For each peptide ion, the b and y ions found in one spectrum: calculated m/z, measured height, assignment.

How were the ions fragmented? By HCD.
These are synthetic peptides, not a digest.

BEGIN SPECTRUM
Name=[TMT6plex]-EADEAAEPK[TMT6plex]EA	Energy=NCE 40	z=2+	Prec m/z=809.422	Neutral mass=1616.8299
#Ion m/z,Relative,annotation
430.250,40,b2
576.355,7,y3
673.408,100,y4
700.377,6,b9(2+)
745.357,38,b5
764.898,3,b10(2+)
802.451,10,y5
816.394,34,b6
873.488,8,y6
945.436,39,b7
1188.595,3,y9
END SPECTRUM

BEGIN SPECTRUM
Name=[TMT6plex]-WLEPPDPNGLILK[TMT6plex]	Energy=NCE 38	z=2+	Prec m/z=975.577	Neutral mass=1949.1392
#Ion m/z,Relative,annotation
376.276,55,y1
416.250,94,b1
489.360,40,y2
492.326,2,y7(2+)
529.334,61,b2
598.366,1,y9(2+)
602.444,18,y3
646.892,16,y10(2+)
658.376,100,b3
715.528,4,y4
755.429,6,b4
772.549,28,y5
886.592,1,y6
967.509,19,b6
983.645,29,y7
1098.672,2,y8
1195.725,3,y9
1292.778,10,y10
END SPECTRUM

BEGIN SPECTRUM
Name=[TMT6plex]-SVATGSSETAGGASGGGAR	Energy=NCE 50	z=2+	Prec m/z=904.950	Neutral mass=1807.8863
#Ion m/z,Relative,annotation
175.119,35,y1
246.156,3,y2
303.178,2,y3
317.202,100,b1
360.199,4,y4
416.271,40,b2
417.220,6,y5
487.308,28,b3
504.252,4,y6
575.290,2,y7
588.355,10,b4
632.311,2,y8
645.377,13,b5
689.333,5,y9
732.409,10,b6
760.370,4,y10
819.441,4,b7
861.417,4,y11
948.484,4,b8
990.460,2,y12
END SPECTRUM

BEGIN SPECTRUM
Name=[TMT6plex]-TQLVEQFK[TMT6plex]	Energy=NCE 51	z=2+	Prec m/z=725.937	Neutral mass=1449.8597
#Ion m/z,Relative,annotation
331.218,89,b1
376.276,21,y1
459.276,100,b2
523.344,8,y2
572.361,28,b3
651.403,2,y3
671.429,8,b4
780.445,1,y4
800.472,2,b5
END SPECTRUM

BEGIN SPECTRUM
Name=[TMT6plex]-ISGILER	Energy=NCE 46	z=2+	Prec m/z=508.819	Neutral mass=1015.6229
#Ion m/z,Relative,annotation
175.119,100,y1
304.162,8,y2
343.254,18,b1
417.246,4,y3
430.286,16,b2
487.308,68,b3
530.330,2,y4
587.351,4,y5
600.392,32,b4
674.383,10,y6
713.476,5,b5
END SPECTRUM

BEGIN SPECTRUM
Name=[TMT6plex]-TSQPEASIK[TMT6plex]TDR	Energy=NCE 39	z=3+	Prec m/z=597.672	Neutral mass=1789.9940
#Ion m/z,Relative,annotation
175.119,100,y1
290.146,3,y2
331.218,15,b1
374.729,3,y4(2+)
391.194,5,y3
418.250,15,b2
431.271,3,y5(2+)
474.787,3,y6(2+)
510.306,44,y7(2+)
546.308,53,b3
623.354,25,y9(2+)
700.911,7,b9(2+)
730.899,10,y11(2+)
748.451,3,y4
772.404,14,b5
808.948,36,b11(2+)
843.441,3,b6
930.473,3,b7
948.568,2,y6
1019.605,3,y7
1245.700,7,y9
END SPECTRUM

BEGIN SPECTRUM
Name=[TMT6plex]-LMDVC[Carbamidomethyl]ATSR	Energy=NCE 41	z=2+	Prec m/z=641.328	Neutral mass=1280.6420
#Ion m/z,Relative,annotation
175.119,56,y1
262.151,10,y2
343.254,27,b1
363.199,5,y3
434.236,8,y4
474.295,14,b2
589.322,100,b3
594.266,8,y5
688.390,34,b4
693.335,61,y6
808.362,9,y7
848.421,21,b5
919.458,7,b6
939.402,14,y8
1020.506,2,b7
END SPECTRUM

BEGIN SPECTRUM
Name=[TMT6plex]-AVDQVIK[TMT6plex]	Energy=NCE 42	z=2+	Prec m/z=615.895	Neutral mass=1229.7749
#Ion m/z,Relative,annotation
301.207,77,b1
376.276,82,y1
400.276,28,b2
489.360,44,y2
515.303,100,b3
588.428,17,y3
643.361,58,b4
716.487,20,y4
742.430,33,b5
831.514,12,y5
855.514,11,b6
930.582,6,y6
END SPECTRUM

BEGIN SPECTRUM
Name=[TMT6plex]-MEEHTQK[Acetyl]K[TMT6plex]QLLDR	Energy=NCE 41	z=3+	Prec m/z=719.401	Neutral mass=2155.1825
#Ion m/z,Relative,annotation
175.119,100,y1
290.146,9,y2
361.211,18,b1
378.681,11,b4(2+)
403.230,6,y3
429.205,6,b5(2+)
490.253,28,b2
501.319,2,y6(2+)
516.314,9,y4
578.287,3,b7(2+)
586.372,2,y7(2+)
619.296,41,b3
644.373,10,y5
650.401,2,y8(2+)
700.925,5,y9(2+)
756.355,15,b4
756.916,5,b8(2+)
769.454,7,y10(2+)
820.945,4,b9(2+)
833.976,3,y11(2+)
857.402,5,b5
877.487,2,b10(2+)
898.497,3,y12(2+)
985.461,5,b6
991.543,10,b12(2+)
1155.567,3,b7
1400.842,2,y9
END SPECTRUM

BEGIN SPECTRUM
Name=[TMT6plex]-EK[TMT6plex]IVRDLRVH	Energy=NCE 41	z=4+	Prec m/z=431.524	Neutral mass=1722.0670
#Ion m/z,Relative,annotation
156.077,100,y1
255.145,14,y2
262.669,23,y4(2+)
358.739,63,b2(2+)
359.213,5,b1
362.246,11,b5(3+)
400.589,33,b6(3+)
411.246,5,y3
415.281,40,b3(2+)
438.283,11,b7(3+)
455.628,3,y9(3+)
464.815,13,b4(2+)
490.317,3,b8(3+)
504.309,1,y8(2+)
524.330,17,y4
542.866,1,b5(2+)
600.379,8,b6(2+)
639.357,4,y5
656.921,5,b7(2+)
END SPECTRUM

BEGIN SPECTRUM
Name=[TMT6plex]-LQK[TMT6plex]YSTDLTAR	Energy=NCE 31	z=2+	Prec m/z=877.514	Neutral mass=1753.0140
#Ion m/z,Relative,annotation
175.119,30,y1
246.156,3,y2
343.254,12,b1
347.204,3,y3
460.288,100,y4
471.313,8,b2
575.315,4,y5
642.361,4,y9(2+)
647.874,16,b7(2+)
676.362,5,y6
704.416,8,b8(2+)
706.391,12,y10(2+)
754.940,17,b9(2+)
763.394,7,y7
790.458,11,b10(2+)
828.571,8,b3
926.458,11,y8
991.634,9,b4
1294.741,43,b7
1411.774,5,y10
1579.910,4,b10
END SPECTRUM

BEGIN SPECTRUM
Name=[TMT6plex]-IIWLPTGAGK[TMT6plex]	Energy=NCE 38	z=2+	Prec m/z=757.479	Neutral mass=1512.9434
#Ion m/z,Relative,annotation
343.254,48,b1
376.276,6,y1
380.232,2,y6(2+)
433.297,11,y2
456.338,51,b2
504.334,5,y3
561.356,12,y4
642.418,50,b3
662.403,8,y5
755.502,34,b4
759.456,100,y6
872.540,19,y7
1058.620,13,y8
1171.704,9,y9
END SPECTRUM